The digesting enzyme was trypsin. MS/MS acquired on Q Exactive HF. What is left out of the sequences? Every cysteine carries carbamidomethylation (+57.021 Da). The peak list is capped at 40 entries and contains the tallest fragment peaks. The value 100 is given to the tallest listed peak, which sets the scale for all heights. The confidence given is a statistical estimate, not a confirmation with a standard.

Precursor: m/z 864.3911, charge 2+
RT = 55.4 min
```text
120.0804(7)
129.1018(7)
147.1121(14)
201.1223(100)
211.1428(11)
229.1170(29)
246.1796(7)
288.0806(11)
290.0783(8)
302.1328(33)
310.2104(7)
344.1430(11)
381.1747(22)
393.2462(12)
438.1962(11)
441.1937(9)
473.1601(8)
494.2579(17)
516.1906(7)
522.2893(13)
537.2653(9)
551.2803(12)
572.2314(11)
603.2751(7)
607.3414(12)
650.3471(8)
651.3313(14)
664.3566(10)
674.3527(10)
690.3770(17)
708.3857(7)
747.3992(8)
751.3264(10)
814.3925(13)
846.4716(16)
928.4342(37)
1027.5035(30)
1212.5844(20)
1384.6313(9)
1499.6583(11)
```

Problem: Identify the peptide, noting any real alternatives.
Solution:
* DIDGDGQVNYEEFVK (confidence 99%)

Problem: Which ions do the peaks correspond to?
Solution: 147.1121 (y1+); 246.1796 (y2+); 393.2462 (y3+); 522.2893 (y4+); 651.3313 (y5+); 814.3925 (y6+); 928.4342 (y7+); 1027.5035 (y8+); 1212.5844 (y10+); 1384.6313 (y12+); 1499.6583 (y13+); 229.1170 (b2+); 344.1430 (b3+); 516.1906 (b5+); 129.1018 (y1-H2O+); 201.1223 (a2+); 288.0806 (int(DGD)); 120.0804 (Imm-F)

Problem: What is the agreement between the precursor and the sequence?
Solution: Theoretical m/z = 864.3916, thus error = -0.6 ppm.